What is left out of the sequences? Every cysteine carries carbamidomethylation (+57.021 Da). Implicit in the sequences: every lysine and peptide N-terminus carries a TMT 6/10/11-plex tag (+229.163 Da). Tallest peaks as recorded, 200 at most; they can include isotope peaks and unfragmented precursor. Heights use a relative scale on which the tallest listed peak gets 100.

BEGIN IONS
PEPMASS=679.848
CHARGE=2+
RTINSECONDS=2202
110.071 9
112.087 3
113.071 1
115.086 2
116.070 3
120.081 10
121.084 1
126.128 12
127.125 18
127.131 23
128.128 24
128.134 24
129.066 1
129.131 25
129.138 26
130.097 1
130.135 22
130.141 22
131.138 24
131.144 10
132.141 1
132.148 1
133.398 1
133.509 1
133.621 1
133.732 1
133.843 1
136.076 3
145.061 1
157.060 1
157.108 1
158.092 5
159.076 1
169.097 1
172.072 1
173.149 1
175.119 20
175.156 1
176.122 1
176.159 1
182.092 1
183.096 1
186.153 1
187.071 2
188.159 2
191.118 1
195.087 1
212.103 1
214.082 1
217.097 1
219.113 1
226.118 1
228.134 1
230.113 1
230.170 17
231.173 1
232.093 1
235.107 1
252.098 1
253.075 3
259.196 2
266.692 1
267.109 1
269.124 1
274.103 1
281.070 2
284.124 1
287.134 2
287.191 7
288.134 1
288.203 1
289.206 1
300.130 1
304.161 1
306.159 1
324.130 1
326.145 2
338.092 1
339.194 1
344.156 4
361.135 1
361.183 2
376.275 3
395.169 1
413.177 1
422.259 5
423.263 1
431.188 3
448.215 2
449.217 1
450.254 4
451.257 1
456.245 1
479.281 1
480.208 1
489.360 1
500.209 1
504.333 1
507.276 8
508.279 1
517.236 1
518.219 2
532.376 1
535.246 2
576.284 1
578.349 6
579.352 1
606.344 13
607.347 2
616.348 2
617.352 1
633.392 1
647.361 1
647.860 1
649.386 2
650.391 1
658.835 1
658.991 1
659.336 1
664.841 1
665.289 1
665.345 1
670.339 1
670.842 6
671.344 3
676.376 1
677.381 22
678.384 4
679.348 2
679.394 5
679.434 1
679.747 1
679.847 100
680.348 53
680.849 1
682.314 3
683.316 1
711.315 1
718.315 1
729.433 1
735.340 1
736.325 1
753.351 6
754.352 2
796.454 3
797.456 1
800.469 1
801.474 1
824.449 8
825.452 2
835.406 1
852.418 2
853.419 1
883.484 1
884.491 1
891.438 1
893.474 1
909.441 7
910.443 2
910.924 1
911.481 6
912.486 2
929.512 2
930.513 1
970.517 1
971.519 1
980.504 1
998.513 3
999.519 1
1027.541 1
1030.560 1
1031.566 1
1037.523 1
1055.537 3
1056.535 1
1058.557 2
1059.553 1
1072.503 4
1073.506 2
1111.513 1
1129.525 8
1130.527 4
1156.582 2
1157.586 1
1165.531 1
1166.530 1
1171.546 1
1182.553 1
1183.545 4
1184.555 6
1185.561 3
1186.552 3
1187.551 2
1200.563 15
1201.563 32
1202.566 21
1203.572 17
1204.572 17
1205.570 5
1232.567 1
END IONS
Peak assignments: 175.119 -> y1 +R | 304.161 -> y2 +E | 361.183 -> y3 +G | 448.215 -> y4 +S | 535.246 -> y5 +S | 682.314 -> y6 +F | 753.351 -> y7 +A | 852.418 -> y8 +V | 909.441 -> y9 +G | 1072.503 -> y10 +Y | 287.191 -> b1 +G | 450.254 -> b2 +Y | 507.276 -> b3 +G | 606.344 -> b4 +V | 677.381 -> b5 +A | 824.449 -> b6 +F | 911.481 -> b7 +S | 998.513 -> b8 +S | 1055.537 -> b9 +G | 157.108 -> y1-H2O | 158.092 -> y1-NH3 | 287.134 -> y2-NH3 | 344.156 -> y3-NH3 | 431.188 -> y4-NH3 | 517.236 -> y5-H2O | 518.219 -> y5-NH3 | 665.289 -> y6-NH3 | 735.340 -> y7-H2O | 736.325 -> y7-NH3 | 891.438 -> y9-H2O | 893.474 -> b7-H2O | 980.504 -> b8-H2O | 1037.523 -> b9-H2O | 259.196 -> a1 | 422.259 -> a2 | 479.281 -> a3 | 578.349 -> a4 | 649.386 -> a5 | 796.454 -> a6 | 883.484 -> a7 | 970.517 -> a8 | 1027.541 -> a9 | 670.842 -> precursor-H2O^2 | 679.847 -> precursor^2 | 145.061 -> int. SG | 159.076 -> int. GE-CO | 187.071 -> int. GE | 191.118 -> int. AF-CO | 214.082 -> int. SSG-H2O | 217.097 -> int. FS-H2O | 219.113 -> int. AF | 228.134 -> int. GVA | 232.093 -> int. SSG | 235.107 -> int. FS | 274.103 -> int. SGE | 361.135 -> int. SSGE | 112.087 -> imm(R-NH3) | 120.081 -> imm(F) | 136.076 -> imm(Y) | 230.170 -> whole tag | 126.128 -> reporter | 127.125 -> reporter | 127.131 -> reporter | 128.128 -> reporter | 128.134 -> reporter | 129.131 -> reporter | 129.138 -> reporter | 130.135 -> reporter | 130.141 -> reporter | 131.138 -> reporter | 131.144 -> reporter | 121.084 -> imm(F)+i | 132.141 -> reporter+i | 132.148 -> reporter+i | 176.122 -> y1+i | 231.173 -> whole tag+i | 423.263 -> a2+i | 449.217 -> y4+i | 451.257 -> b2+i | 508.279 -> b3+i | 579.352 -> a4+i | 607.347 -> b4+i | 650.391 -> a5+i | 671.344 -> precursor-H2O^2+i | 678.384 -> b5+i | 680.348 -> precursor^2+i | 680.849 -> precursor^2+2i | 683.316 -> y6+i | 754.352 -> y7+i | 797.456 -> a6+i | 825.452 -> b6+i | 853.419 -> y8+i | 884.491 -> a7+i | 910.443 -> y9+i | 912.486 -> b7+i | 971.519 -> a8+i | 999.519 -> b8+i | 1056.535 -> b9+i | 1073.506 -> y10+i
Proposed sequence: GYGVAFSSGER
Posterior probability: 99%
Chemical formula: C57[13C]4H92N15[15N]O19
Share of listed intensity explained: 73%
Backbone bonds with an ion: 10 of 10
From protein: Cytochrome P450 (Cyp2a5, Q91X75)
Protein positions: 113-123
Measured neutral mass: 1357.681 Da

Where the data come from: Species: Mus musculus. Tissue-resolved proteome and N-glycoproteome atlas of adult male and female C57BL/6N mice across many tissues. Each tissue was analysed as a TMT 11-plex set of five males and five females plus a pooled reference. Enzymatic digestion was performed using trypsin. Data were collected with HCD fragmentation on Orbitrap Exploris 240.